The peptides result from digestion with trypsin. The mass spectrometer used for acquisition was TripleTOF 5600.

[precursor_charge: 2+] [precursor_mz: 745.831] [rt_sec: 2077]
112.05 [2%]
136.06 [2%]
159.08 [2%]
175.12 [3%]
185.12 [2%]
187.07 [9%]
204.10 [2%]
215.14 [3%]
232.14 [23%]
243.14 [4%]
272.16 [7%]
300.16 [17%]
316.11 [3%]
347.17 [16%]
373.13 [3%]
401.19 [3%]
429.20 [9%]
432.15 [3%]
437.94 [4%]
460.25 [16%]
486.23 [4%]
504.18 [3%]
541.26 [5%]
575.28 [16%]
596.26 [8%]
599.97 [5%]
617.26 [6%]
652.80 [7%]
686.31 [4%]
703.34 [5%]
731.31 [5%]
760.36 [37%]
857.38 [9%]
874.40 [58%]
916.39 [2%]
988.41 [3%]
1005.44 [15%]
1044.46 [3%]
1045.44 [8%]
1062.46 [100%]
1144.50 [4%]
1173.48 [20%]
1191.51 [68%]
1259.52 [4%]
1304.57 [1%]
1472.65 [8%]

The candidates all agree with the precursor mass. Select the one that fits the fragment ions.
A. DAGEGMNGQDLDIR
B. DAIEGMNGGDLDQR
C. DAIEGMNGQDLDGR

Final answer: C, DAIEGMNGQDLDGR.

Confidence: firm
Matched peaks: {"y10": 1062.46, "y11": 1191.51, "y8": 874.40, "y7": 760.36, "y2": 232.14, "y11-H2O": 1173.48, "b3": 300.16, "y5": 575.28, "y3": 347.17, "y4": 460.25, "y9": 1005.44, "y8-NH3": 857.38, "b4": 429.20, "b2": 187.07, "y11++": 596.26, "y10-NH3": 1045.44, "a3": 272.16, "y12++": 652.80, "b6": 617.26, "y6": 703.34, "b7": 731.31, "internal IE": 243.14, "y6-NH3": 686.31, "b5": 486.23, "b11": 1144.50, "b12": 1259.52, "internal EGMN": 432.15, "y1": 175.12, "internal IE-CO": 215.14, "y9-NH3": 988.41, "y10-H2O": 1044.46, "a2": 159.08, "b9": 916.39, "y12": 1304.57}